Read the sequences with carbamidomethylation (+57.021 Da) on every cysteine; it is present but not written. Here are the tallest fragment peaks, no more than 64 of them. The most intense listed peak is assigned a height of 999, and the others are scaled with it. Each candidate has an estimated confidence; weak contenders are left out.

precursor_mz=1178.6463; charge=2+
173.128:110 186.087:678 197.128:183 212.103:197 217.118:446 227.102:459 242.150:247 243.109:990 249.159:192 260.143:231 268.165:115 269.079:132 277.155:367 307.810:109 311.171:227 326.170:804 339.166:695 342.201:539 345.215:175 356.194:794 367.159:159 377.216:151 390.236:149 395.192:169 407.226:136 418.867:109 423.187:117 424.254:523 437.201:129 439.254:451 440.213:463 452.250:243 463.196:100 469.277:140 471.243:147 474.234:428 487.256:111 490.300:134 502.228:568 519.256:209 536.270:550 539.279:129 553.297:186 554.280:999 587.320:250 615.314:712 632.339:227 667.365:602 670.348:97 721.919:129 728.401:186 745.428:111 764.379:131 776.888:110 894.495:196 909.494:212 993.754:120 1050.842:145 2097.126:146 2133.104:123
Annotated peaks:
217.12,y2 +PT
345.22,y3 +K
356.19,b4
469.28,b5 +L
632.34,b6 +Y
745.43,b7 +I
339.17,b4-NH3
452.25,b5-NH3
615.31,b6-NH3
728.40,b7-NH3
242.15,AGL internal
243.11,NAG internal
326.17,PEV internal
342.20,EVI internal
390.24,LYI internal
439.25,PEVI internal
440.21,NPEV internal
471.24,DLIE internal
487.26,LIEM internal
554.28,PEVID internal
667.37,PEVIDL internal
Matches:
  INAGLYILNPEVIDLIEMKPT (strong)
Modifications: none; Formula: C108H178N24O32S; Calculated mass: 2355.2760 Da; Intensity explained: 52%; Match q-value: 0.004; From protein: Mannose-1-phosphate guanyltransferase (PSA1, P41940); Location: 172-192; Precursor neutral mass: 2355.278 Da; Residues whose order the peaks leave open: I1-G4, L8-M18, P20-T21

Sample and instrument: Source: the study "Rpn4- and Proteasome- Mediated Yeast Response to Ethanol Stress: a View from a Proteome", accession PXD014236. Organism: Saccharomyces cerevisiae. Sample conditions: medium: YPD. Digestion protease: trypsin. Analysis was carried out on Q Exactive HF.